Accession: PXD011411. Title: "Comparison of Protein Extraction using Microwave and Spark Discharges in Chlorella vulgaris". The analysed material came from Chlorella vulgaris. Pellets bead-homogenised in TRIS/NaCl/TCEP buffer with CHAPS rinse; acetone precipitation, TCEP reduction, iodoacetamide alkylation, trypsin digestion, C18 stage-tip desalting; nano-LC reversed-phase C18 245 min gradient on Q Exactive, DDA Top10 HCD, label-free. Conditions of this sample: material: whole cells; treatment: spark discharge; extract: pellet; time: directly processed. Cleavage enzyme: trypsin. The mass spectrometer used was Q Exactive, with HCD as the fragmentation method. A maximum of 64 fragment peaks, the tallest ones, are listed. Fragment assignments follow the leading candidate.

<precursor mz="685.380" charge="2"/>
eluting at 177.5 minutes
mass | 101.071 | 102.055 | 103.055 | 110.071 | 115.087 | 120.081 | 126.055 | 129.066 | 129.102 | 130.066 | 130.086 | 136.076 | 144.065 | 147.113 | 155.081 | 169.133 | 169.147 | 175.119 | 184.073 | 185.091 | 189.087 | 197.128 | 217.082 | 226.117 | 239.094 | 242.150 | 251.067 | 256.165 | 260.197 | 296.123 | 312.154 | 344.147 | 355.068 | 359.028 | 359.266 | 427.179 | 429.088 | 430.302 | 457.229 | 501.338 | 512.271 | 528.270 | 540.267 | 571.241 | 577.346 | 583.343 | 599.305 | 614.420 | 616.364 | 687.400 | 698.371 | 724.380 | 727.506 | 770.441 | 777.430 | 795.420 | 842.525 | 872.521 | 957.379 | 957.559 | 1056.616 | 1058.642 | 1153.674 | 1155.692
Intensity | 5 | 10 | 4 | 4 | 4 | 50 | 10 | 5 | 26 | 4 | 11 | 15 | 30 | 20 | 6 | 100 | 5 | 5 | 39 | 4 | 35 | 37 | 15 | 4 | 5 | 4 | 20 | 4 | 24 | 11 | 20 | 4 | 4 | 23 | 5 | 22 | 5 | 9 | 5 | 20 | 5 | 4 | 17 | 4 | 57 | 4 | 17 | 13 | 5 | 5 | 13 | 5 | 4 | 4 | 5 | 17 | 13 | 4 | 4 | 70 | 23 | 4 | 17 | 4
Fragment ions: 129.10 is y1-H2O; 130.09 is y1-NH3; 147.11 is y1; 189.09 is a2; 217.08 is b2; 242.15 is int AAV; 256.17 is int IAA; 260.20 is y2; 296.12 is b3-H2O; 312.15 is int PVD; 344.15 is int DDL; 359.27 is y3; 427.18 is int PVDD; 430.30 is y4; 457.23 is int DDLI; 501.34 is y5; 540.27 is int PVDDL; 577.35 is y11^2; 614.42 is y6; 727.51 is y7; 842.53 is y8; 957.56 is y9; 1056.62 is y10; 1153.67 is y11
Peptide call: DTPVDDLIAAVLK [99%]
Formula: C61H104N14O21; Matched intensity: 47%; Bond coverage: 11 of 12; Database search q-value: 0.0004; Protein: acetyl-CoA C-acyltransferase (D9Q98_002206, A0A9D4TVT6); Residues: 71-83; Stretches of unproven order: D1-T2